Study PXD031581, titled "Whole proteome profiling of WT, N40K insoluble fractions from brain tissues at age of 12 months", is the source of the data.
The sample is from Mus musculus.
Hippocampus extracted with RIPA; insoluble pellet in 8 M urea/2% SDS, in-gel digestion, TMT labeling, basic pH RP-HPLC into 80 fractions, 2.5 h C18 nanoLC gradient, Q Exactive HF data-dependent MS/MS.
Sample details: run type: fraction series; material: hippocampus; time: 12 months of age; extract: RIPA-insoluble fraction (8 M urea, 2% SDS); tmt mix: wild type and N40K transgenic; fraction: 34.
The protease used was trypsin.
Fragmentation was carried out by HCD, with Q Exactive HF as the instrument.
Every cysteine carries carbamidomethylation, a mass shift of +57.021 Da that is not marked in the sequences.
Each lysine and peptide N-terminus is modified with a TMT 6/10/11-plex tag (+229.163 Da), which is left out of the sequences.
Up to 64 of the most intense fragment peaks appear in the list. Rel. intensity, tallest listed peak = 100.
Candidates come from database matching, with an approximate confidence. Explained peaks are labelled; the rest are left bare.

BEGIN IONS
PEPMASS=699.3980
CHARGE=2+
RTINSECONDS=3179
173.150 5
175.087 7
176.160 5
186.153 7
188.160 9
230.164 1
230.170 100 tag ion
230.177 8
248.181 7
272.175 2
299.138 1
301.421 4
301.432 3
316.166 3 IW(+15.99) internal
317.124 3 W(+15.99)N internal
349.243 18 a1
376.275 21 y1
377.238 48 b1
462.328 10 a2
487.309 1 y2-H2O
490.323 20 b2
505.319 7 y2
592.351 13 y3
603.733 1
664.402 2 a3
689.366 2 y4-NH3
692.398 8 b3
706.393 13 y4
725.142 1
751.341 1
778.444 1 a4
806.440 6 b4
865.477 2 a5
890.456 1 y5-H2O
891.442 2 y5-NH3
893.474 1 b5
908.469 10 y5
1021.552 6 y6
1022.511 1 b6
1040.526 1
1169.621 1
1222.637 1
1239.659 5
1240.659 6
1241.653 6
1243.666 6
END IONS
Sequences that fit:
1) FIW(+15.99)NSEK (confidence 90%)
Error: +4.1 ppm
Matched intensity: 77%
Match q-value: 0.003
Source protein: Sodium/potassium-transporting ATPase subunit beta-1 (Atp1b1, P14094)
Protein's organism: Mus musculus
Order taken from the database: none